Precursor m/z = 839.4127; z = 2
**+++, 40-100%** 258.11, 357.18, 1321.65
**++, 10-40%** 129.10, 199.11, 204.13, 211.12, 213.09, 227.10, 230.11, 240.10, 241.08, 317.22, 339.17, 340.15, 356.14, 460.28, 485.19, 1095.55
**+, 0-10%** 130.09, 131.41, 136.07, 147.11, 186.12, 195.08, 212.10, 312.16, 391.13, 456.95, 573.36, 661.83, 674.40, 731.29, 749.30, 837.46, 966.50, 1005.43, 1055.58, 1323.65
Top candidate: QEVPEEEYTIE[Methyl]LGK
Match confidence: good
Modified residues: methylation on E11
Elemental formula: C74H116N16O28
Theoretical neutral mass: 1676.8145 Da
Explained intensity: 86%
Backbone bonds with an ion: 10 of 13
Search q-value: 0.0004
Source protein: Pyruvate dehydrogenase E1 component subunit beta (pdhB, P21882)
Position in protein: 182-195
Species: Bacillus subtilis
Order not shown by the fragments: Q1-E2, P4-E5
Fragment assignments: 129.10 y1-H2O, 130.09 y1-NH3, 136.07 Y immonium, 147.11 y1, 186.12 y2-H2O, 199.11 internal PE-CO, 204.13 y2, 227.10 internal PE, 230.11 a2, 240.10 b2-H2O, 241.08 b2-NH3, 258.11 b2, 317.22 y3, 339.17 b3-H2O, 340.15 b3-NH3, 356.14 internal PEE, 357.18 b3, 460.28 y4, 485.19 internal PEEE, 573.36 y5, 674.40 y6, 749.30 internal PEEEYT, 837.46 y7, 1095.55 y9, 1321.65 y11

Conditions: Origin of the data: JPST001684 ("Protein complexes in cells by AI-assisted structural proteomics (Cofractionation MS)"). The sample originates from Bacillus subtilis subsp. subtilis str. 168. Conditions of this sample: strain: 168. The protease used was trypsin. Which instrument? Q Exactive.